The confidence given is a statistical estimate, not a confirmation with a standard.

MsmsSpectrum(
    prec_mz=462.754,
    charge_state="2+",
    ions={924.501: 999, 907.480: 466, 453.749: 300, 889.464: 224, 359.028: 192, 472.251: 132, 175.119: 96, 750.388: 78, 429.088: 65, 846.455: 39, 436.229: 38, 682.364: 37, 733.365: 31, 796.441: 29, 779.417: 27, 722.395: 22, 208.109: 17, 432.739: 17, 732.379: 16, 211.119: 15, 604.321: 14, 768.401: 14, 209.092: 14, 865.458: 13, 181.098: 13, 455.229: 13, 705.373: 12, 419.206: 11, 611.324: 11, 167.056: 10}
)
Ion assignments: 924.501 (parent), 453.749 (parent-H2O++), 472.251 (y4), 175.119 (y1), 750.388 (b7), 436.229 (b4-NH3), 682.364 (y6-NH3), 733.365 (b7-NH3), 796.441 (y7), 779.417 (y7-NH3), 722.395 (a7), 208.109 (b2-H2O), 732.379 (b7-H2O), 604.321 (b6-NH3), 209.092 (b2-NH3), 455.229 (y4-NH3), 611.324 (y5-NH3)
Candidates, best first:
  QPARPAER | 80%
  something else | 20%

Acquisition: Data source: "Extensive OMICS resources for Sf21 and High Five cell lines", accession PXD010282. Organisms in this study: Spodoptera frugiperda and Trichoplusia ni. The sample: strain: High Five; material: cells; extract: tryptic peptides, high pH reversed-phase prefractionated; method: MaxQuant Andromeda peak list, HCD FTMS. Protein digestion was performed with trypsin. The peak lists were processed by MaxQuant, which moves fragments of known charge to their 1+ m/z.